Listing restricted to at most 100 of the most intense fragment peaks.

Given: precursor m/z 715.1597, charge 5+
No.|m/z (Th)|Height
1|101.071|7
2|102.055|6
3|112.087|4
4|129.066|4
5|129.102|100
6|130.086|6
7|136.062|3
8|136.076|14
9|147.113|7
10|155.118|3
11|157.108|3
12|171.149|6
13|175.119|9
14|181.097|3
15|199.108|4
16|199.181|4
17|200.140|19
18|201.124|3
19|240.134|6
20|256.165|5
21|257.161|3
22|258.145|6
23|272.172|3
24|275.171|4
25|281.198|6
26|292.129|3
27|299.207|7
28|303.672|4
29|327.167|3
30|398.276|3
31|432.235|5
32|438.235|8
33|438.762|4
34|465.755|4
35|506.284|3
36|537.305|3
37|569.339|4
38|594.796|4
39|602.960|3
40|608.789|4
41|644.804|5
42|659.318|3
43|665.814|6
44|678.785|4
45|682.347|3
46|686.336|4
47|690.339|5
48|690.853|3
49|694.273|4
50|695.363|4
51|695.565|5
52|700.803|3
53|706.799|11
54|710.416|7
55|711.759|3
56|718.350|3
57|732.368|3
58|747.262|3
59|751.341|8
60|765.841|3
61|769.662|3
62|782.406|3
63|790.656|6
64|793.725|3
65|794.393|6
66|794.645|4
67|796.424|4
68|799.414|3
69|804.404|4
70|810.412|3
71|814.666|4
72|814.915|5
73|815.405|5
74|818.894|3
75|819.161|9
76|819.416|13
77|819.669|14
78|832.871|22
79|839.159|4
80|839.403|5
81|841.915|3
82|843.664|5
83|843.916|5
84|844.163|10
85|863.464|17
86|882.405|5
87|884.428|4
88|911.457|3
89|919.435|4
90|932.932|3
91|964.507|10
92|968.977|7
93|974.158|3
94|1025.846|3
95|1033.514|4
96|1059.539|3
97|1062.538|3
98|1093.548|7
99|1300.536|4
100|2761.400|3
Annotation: no assignments
Candidate: unknown
Neutral mass: 3570.762 Da

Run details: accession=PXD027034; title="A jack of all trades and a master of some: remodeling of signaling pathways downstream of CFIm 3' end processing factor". The analysed material came from Homo sapiens. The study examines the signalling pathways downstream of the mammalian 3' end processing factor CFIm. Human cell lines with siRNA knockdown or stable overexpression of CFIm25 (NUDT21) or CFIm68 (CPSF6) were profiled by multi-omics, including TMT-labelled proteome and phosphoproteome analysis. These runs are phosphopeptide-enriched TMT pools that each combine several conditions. Sample details: material: cultured cells (cell line). The instrument was Q Exactive HF.